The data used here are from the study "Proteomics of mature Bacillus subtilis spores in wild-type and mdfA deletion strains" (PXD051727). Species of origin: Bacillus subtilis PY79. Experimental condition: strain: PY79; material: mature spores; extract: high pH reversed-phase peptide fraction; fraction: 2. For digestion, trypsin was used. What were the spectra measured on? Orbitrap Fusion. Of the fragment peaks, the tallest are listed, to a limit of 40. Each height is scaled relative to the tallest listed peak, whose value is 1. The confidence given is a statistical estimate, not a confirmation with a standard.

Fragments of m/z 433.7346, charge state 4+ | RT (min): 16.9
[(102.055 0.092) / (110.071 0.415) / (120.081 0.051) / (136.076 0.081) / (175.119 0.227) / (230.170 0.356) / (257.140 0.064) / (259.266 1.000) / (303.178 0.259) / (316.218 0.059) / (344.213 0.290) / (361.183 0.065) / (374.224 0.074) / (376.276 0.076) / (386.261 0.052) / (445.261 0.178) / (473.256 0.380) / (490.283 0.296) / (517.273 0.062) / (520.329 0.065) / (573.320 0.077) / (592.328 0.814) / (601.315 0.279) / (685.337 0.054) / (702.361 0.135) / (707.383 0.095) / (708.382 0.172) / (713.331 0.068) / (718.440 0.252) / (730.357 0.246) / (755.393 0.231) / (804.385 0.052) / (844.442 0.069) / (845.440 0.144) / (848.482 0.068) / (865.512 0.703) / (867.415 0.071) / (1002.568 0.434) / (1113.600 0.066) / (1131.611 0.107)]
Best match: (tmt)-NEQEHFK(tmt)GER (confident, 99%)
Modified residues: a TMT 6/10/11-plex tag on the N-terminus and a TMT 6/10/11-plex tag on K7
Molecular formula: C69[13C]8H120N20[15N]2O23
Calculated monoisotopic mass: 1730.9106 Da
Mass error: -0.7 ppm
Explained intensity: 56%
Cleavages seen: 8 of 9
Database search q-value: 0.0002
Protein: Aldo-keto reductase IolS (iolS, P46336)
Location: 228-237
Protein's organism: Bacillus subtilis
Measured neutral mass: 1730.909 Da
Fragment assignments:
865.512: y5
1002.568: y6
110.071: immonium H
473.256: b2
230.170: whole tag
344.213: b1
601.315: b3
718.440: y4
730.357: b4
175.119: y1
445.261: a2
702.361: a4
1131.611: y7
102.055: immonium E
573.320: a3
867.415: b5
848.482: y5-NH3
713.331: b4-NH3
1113.600: y7-H2O
361.183: y3
316.218: a1
120.081: immonium F